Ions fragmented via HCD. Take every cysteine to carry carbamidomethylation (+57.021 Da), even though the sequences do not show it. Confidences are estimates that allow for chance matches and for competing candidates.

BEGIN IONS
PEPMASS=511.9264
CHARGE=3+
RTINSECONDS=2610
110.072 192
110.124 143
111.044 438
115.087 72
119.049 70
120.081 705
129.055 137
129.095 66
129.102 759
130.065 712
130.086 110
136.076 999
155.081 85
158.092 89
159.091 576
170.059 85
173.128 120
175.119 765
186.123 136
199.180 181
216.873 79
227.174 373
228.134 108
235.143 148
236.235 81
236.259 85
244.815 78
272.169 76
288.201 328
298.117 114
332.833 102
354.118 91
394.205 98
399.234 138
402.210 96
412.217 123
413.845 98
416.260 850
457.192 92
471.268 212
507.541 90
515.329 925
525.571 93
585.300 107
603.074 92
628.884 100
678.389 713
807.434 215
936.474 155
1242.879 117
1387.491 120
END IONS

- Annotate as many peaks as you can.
  175.119 is y(1), 288.201 is y(2), 416.260 is y(3), 515.329 is y(4), 678.389 is y(5), 807.434 is y(6), 936.474 is y(7), 155.081 is b(2), 412.217 is b(4), 158.092 is y(1)-17, 399.234 is y(3)-17, 394.205 is b(4)-18, 186.123 is internal GK, 228.134 is internal VQ, 136.076 is imm. Y, 159.091 is imm. W

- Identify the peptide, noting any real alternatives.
  PGKEWEEYVQIR
Match confidence: almost certain, 99%
Close rivals: none found

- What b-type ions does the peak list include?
  b2 and b4.

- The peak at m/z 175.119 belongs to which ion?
  It is y(1) at m/z 175.119: the last residue (R), charge 1+.

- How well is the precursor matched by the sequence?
  The calculated value is m/z 511.9281, and the resulting error is -3.2 ppm.